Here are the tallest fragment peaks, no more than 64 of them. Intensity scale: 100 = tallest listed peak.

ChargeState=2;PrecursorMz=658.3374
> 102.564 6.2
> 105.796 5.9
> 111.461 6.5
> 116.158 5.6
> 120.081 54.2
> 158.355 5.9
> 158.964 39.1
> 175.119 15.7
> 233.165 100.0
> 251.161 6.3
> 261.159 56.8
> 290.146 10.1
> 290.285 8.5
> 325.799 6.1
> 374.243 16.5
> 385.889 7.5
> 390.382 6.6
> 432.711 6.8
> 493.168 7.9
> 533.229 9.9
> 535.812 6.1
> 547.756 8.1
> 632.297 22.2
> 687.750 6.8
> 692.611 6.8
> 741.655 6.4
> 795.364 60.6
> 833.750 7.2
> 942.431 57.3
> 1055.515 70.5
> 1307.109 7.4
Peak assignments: 120.081 -> immonium F, 175.119 -> y1, 233.165 -> a2, 261.159 -> b2, 290.146 -> y2, 374.243 -> b3, 533.229 -> y4, 632.297 -> y5, 795.364 -> y6, 942.431 -> y7, 1055.515 -> y8
Putative peptide: FILFYVNEDR
Est. probability: 0.99
Calculated monoisotopic mass: 1314.6608 Da
Mass error: -0.4 ppm
Bonds covered: 7 of 9
Source protein: DEAD-box ATP-dependent RNA helicase (NVIE_022610, A0A060HM29)
Protein positions: 167-176

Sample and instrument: Source organism: Nitrososphaera viennensis EN76. Experimental condition: strain: EN76; material: membrane fraction; medium: freshwater medium with ammonium chloride and pyruvate; setting: continuous bioreactor culture; extract: n-dodecyl-beta-D-maltoside solubilised membrane proteins, gel bands. Proteins were proteolysed with trypsin. Instrument = Q Exactive HF. Processing: isotope clusters collapsed and converted to charge 1; other peaks left as measured.